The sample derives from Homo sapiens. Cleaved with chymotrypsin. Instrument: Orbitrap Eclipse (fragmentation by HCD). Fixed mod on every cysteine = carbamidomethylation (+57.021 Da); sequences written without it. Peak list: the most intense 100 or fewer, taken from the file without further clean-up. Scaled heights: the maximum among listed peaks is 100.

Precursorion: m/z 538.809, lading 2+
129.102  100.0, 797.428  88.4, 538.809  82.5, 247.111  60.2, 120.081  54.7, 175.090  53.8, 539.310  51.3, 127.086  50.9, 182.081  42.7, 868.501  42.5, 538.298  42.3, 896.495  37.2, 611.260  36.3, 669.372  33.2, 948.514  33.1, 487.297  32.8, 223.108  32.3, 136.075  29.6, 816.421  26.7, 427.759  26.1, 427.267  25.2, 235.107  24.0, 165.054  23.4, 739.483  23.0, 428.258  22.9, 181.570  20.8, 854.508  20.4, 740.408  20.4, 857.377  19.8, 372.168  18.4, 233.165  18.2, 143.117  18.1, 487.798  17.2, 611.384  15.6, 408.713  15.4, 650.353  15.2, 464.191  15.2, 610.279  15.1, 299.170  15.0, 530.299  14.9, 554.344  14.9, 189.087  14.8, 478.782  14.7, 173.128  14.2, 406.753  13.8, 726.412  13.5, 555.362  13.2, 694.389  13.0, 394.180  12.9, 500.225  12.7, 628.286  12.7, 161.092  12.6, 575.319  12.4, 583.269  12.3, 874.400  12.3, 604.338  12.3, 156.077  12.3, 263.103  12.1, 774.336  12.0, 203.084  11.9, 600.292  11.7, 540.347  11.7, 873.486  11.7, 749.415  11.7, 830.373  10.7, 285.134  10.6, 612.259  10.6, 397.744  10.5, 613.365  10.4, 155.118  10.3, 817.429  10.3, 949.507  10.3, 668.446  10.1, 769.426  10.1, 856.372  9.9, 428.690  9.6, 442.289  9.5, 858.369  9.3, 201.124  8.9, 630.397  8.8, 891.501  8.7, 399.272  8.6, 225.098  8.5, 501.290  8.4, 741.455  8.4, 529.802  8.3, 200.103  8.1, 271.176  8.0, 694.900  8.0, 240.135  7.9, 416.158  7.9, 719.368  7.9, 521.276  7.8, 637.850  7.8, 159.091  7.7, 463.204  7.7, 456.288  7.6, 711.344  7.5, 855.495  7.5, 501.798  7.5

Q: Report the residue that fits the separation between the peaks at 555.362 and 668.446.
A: Taking the difference yields 113.084, in agreement with leucine or isoleucine (L/I), residue mass 113.084.

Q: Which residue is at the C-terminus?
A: G (glycine).

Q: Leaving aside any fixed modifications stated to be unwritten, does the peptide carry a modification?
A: No modifications to list.

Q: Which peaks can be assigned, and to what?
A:
223.108 y2 +FG
650.353 y6
749.415 y7 +V
891.501 y9 +AA
948.514 y10 +G
427.267 b5
555.362 b6 +K
668.446 b7 +L
739.483 b8 +A
854.508 b9 +D
427.759 b9 2+
501.290 b10 2+ +F
873.486 y9-H2O
240.135 b3-NH3
399.272 a5
529.802 parent-H2O 2+
530.299 parent-NH3 2+
538.809 parent 2+
120.081 Imm-F
428.258 b9 2+ 13C
539.310 parent 2+ 13C

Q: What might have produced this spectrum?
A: {"KGAAVKLADFG": 0.99}

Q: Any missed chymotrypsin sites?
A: 2: after L7 and F10.

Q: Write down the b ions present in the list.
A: b5, b6, b7, b8, b9 and b10.

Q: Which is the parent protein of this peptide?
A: Calcium/calmodulin-dependent protein kinase type II subunit beta (CAMK2B, Q13554), residues 149 to 159 (other genes whose proteins hold it: 3).

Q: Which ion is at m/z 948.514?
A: m/z 948.514 is identified as y10, representing the last 10 residues (GAAVKLADFG), charge 1+.